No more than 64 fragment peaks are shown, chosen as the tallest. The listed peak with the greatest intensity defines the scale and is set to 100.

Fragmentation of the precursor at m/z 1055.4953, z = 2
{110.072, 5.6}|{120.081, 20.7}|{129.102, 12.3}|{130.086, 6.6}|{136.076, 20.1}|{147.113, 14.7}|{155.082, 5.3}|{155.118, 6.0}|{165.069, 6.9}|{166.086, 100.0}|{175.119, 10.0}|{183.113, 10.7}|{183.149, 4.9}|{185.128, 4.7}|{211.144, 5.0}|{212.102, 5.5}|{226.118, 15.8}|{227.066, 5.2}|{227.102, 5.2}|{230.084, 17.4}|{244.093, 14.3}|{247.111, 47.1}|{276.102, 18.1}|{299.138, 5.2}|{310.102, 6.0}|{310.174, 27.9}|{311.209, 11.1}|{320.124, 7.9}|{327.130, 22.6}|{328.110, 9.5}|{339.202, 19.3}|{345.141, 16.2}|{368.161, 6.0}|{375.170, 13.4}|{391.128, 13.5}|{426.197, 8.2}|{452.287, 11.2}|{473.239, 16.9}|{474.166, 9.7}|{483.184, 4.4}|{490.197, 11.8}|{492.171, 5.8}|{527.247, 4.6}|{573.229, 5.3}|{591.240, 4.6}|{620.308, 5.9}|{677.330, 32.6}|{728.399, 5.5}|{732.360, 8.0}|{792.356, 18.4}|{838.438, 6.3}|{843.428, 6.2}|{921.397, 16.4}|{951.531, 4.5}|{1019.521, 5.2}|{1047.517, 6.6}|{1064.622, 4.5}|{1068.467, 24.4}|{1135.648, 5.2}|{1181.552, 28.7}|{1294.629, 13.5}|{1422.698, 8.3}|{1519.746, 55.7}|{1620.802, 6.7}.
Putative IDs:
  VM(ox)QDTPGAILFEDGFYYK: very high, 99%
Elemental formula: C98H140N20O30S; Intensity explained: 70%; Bonds covered: 15 of 17; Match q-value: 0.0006; Order not shown by the fragments: V1-M2, G7-A8
Interpreted peaks: {"120.081": "immonium F", "129.102": "y1-H2O", "130.086": "y1-NH3", "136.076": "immonium Y", "147.113": "y1", "155.082": "internal PG", "183.113": "b2-CH4SO", "185.128": "internal AI", "226.118": "internal PGA", "244.093": "internal QD", "247.111": "b2", "276.102": "internal M(ox)Q", "299.138": "internal YY-CO", "310.174": "y2", "320.124": "internal DGF", "327.130": "internal YY", "339.202": "internal PGAI", "345.141": "internal QDT", "368.161": "internal GFY", "375.170": "b3", "391.128": "internal M(ox)QD", "426.197": "b4-CH4SO", "452.287": "internal PGAIL", "473.239": "y3", "483.184": "internal DGFY", "490.197": "b4", "492.171": "internal M(ox)QDT", "527.247": "b5-CH4SO", "573.229": "b5-H2O", "591.240": "b5", "620.308": "y4", "677.330": "y5", "792.356": "y6", "921.397": "y7", "1068.467": "y8", "1181.552": "y9", "1294.629": "y10", "1422.698": "y12", "1519.746": "y13", "1620.802": "y14"}

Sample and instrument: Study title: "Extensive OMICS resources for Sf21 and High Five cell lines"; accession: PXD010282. Species listed for the study: Spodoptera frugiperda and Trichoplusia ni. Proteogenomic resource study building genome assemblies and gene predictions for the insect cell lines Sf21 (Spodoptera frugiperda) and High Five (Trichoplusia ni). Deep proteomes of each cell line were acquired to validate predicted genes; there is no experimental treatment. The sample: strain: Sf21; material: cells; extract: tryptic peptides, high pH reversed-phase prefractionated; method: MaxQuant Andromeda peak list, HCD FTMS. Digestion: trypsin. Fragments with a clear isotope pattern were recalculated as singly charged ions.